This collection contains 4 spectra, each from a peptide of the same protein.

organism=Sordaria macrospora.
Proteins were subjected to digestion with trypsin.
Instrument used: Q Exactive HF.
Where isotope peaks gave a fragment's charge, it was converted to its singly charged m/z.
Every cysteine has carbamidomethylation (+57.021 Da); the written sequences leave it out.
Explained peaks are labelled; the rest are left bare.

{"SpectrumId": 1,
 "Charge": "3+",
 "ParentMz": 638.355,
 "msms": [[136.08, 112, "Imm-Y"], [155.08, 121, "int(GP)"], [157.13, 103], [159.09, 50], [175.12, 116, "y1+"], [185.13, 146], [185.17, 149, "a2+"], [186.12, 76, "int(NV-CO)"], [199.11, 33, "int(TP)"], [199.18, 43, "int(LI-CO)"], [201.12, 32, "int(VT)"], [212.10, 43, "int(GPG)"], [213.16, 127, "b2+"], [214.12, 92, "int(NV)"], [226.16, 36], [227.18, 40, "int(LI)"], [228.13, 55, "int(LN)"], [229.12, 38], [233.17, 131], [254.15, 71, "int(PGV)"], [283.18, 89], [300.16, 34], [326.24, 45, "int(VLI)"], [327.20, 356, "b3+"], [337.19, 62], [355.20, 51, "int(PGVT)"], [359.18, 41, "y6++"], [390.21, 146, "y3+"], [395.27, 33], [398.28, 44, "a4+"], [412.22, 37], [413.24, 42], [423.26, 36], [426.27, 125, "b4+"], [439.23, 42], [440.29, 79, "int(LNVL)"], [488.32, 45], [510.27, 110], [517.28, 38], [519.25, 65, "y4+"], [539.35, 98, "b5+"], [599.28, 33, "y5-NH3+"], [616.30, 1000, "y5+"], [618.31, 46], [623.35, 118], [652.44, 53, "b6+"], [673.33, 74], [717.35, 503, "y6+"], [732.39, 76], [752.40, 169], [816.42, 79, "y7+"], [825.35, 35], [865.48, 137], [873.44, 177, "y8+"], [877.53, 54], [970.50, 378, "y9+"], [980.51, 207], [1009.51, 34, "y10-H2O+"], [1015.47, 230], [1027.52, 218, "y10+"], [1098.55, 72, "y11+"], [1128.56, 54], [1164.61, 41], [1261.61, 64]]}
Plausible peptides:
#1 VLNVLIYAGPGVTPESQR (prob. 0.99)

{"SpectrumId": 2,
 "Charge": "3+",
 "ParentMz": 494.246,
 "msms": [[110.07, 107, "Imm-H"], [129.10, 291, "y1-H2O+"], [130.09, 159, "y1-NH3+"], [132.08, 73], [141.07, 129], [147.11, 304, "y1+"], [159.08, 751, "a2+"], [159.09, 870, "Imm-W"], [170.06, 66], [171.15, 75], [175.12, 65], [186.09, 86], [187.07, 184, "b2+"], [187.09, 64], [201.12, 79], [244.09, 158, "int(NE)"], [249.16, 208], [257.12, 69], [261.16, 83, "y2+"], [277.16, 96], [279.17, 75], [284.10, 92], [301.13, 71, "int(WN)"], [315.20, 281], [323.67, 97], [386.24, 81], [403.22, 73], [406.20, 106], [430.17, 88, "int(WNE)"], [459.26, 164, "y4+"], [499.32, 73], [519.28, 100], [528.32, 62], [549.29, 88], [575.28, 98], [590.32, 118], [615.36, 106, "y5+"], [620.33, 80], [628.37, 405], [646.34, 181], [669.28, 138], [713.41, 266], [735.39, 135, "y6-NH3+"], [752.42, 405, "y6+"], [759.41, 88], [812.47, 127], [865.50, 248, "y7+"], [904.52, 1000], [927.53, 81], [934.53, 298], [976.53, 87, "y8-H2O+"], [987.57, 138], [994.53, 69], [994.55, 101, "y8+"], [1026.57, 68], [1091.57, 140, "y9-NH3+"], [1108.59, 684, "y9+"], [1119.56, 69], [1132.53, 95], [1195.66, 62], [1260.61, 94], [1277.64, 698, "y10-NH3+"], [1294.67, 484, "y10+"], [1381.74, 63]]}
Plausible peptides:
#1 DAWNEIHRPTNK (prob. 0.99)

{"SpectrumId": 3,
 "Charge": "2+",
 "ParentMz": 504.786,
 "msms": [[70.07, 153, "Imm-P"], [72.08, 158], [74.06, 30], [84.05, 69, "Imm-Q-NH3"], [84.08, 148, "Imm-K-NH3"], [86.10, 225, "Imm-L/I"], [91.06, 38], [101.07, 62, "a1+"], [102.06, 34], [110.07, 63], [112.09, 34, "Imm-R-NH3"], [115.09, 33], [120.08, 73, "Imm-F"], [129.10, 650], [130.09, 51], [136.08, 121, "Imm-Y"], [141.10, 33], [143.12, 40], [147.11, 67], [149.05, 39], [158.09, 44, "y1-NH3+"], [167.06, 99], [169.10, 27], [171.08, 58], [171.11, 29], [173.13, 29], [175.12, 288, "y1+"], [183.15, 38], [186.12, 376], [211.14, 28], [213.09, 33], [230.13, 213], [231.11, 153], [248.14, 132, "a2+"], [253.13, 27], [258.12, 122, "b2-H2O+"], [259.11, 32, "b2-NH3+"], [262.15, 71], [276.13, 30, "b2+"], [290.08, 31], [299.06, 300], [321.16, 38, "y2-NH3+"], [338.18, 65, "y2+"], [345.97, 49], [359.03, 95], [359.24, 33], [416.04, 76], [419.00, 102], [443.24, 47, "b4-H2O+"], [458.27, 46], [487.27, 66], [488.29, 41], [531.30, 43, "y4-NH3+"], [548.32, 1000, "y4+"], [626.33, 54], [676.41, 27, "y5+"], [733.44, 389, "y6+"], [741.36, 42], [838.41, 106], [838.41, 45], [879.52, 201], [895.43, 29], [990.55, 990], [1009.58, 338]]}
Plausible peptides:
#1 QFGKPIYR (prob. 0.99)

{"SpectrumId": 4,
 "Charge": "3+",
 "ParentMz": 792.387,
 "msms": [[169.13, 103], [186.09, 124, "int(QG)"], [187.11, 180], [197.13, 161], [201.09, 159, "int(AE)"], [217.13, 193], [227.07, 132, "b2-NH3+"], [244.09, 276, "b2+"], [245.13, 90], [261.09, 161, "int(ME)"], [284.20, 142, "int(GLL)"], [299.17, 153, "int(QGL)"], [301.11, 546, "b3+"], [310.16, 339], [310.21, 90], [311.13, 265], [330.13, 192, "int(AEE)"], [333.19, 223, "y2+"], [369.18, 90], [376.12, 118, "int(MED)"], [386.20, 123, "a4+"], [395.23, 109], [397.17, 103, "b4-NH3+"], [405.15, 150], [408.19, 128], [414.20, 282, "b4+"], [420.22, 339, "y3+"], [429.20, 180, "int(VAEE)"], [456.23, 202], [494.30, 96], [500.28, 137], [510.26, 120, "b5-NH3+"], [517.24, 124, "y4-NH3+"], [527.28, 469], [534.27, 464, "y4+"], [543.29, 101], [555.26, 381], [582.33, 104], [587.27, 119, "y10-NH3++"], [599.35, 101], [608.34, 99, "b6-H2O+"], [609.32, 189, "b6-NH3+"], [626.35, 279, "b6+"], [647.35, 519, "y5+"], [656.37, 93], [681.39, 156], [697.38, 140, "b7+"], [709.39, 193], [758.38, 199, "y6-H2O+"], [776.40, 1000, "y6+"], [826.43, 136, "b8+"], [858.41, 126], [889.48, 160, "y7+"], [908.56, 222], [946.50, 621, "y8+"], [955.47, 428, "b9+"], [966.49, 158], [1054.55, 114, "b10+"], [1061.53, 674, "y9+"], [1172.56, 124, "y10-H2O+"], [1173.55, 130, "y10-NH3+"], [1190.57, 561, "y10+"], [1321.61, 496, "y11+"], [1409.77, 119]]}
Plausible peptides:
#1 DQGLLVAEEVMEDGIELNSWK (prob. 0.99)

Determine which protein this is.
BPL/LPL catalytic domain-containing protein (SMACR_00725, A0A8S9A2F1).

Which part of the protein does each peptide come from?
VLNVLIYAGPGVTPESQR (11-28), DAWNEIHRPTNK (280-291), QFGKPIYR (352-359), DQGLLVAEEVMEDGIELNSWK (658-678).

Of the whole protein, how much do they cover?
Covered: 59 of 798 residues = 7%.